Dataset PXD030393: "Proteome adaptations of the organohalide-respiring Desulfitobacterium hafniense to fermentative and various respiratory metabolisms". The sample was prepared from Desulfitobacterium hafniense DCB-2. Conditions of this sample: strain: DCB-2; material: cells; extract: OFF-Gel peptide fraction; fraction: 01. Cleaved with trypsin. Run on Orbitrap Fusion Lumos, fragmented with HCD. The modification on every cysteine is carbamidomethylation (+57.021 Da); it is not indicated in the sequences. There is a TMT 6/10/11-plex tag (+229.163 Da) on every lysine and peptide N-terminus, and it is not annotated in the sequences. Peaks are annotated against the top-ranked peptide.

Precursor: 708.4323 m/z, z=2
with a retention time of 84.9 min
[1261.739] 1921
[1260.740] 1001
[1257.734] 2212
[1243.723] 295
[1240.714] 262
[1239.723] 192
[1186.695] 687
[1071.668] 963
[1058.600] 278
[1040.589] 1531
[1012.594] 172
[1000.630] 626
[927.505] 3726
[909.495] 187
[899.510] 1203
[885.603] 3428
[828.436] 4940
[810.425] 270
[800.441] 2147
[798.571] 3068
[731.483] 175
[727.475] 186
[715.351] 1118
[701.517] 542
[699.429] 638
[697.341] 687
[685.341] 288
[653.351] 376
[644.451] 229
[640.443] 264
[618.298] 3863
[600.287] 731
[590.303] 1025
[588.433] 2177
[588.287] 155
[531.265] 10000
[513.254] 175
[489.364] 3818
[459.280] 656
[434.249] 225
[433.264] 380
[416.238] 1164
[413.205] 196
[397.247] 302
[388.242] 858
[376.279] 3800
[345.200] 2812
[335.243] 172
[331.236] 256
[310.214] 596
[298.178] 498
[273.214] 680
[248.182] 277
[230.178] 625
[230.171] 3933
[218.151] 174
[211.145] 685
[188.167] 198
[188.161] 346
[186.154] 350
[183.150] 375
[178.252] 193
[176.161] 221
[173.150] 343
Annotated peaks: 376.279 = y1+; 489.364 = y2+; 588.433 = y3+; 701.517 = y4+; 798.571 = y5+; 885.603 = y6+; 1000.630 = y7+; 1071.668 = y8+; 345.200 = b1+; 416.238 = b2+; 531.265 = b3+; 618.298 = b4+; 715.351 = b5+; 828.436 = b6+; 927.505 = b7+; 1040.589 = b8+; 513.254 = b3-H2O+; 600.287 = b4-H2O+; 697.341 = b5-H2O+; 810.425 = b6-H2O+; 909.495 = b7-H2O+; 388.242 = a2+; 590.303 = a4+; 800.441 = a6+; 899.510 = a7+; 1012.594 = a8+; 699.429 = precursor-H2O++; 183.150 = internal-PL-CO; 211.145 = internal-PL; 298.178 = internal-SPL; 310.214 = internal-PLV; 397.247 = internal-SPLV; 413.205 = internal-DSPL; 230.171 = tag ion
Proposed sequence: DADSPLVLK [99%]
Mods: only the fixed ones | Elemental formula: C58[13C]8H112N12[15N]2O19 | Calculated mass: 1414.8437 Da | Precursor error: +4.5 ppm | Share of listed intensity explained: 82% | Bonds covered: 8 of 8 | Protein match: Tryptophanase (tnaA, Q24Q61) | Protein positions: 278-286 | Taxon: Desulfitobacterium hafniense | Neutral mass: 1414.850 Da